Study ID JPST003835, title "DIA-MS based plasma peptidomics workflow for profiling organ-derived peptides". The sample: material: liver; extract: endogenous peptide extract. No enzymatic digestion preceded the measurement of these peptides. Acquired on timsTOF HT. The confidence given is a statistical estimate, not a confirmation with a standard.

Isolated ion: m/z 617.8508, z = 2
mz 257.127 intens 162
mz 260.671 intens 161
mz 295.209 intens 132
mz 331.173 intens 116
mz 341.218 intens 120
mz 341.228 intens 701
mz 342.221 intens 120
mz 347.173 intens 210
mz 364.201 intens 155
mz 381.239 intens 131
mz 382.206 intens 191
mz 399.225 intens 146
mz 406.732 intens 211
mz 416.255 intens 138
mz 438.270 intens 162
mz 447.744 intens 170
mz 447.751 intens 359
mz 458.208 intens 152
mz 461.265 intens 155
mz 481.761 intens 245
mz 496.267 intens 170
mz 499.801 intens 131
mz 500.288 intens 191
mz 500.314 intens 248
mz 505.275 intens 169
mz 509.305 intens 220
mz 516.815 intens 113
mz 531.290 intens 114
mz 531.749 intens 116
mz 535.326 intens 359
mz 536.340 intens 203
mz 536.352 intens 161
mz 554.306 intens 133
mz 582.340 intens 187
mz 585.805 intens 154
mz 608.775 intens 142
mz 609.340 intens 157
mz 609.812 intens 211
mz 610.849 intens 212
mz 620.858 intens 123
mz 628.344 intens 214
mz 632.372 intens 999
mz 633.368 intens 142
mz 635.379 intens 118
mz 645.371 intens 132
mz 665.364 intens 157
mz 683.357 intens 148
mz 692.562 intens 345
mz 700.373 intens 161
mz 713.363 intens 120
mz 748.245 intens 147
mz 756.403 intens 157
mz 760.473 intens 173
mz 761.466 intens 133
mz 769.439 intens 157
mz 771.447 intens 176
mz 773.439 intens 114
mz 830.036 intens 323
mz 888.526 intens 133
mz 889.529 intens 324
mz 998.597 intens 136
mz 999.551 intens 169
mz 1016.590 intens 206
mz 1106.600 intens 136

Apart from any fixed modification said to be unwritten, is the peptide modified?
No, there is none to report.

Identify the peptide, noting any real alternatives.
  AFQQKPPPPPK	confident

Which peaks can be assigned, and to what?
341.218 y3, 347.173 b3, 399.225 b7^2, 438.270 y4, 447.744 b8^2, 458.208 b4-NH3, 496.267 b9^2, 500.288 y9-NH3^2, 535.326 y5, 582.340 y10^2, 609.340 precursor-NH3^2, 632.372 y6, 683.357 b6-NH3, 700.373 b6, 760.473 y7, 888.526 y8, 999.551 y9-NH3, 1016.590 y9

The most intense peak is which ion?
Ion: y6. m/z: 632.372. Corresponds to the last 6 residues (PPPPPK), charge 1+.

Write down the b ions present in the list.
b3, b6, b7, b8 and b9.

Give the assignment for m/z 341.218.
m/z 341.218 is assigned as y3, that is, the last 3 residues (PPK), charge 1+.

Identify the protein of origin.
ATP-dependent clpX-like chaperone, mitochondrial (Clpx, Q9JHS4), residues 161 to 171.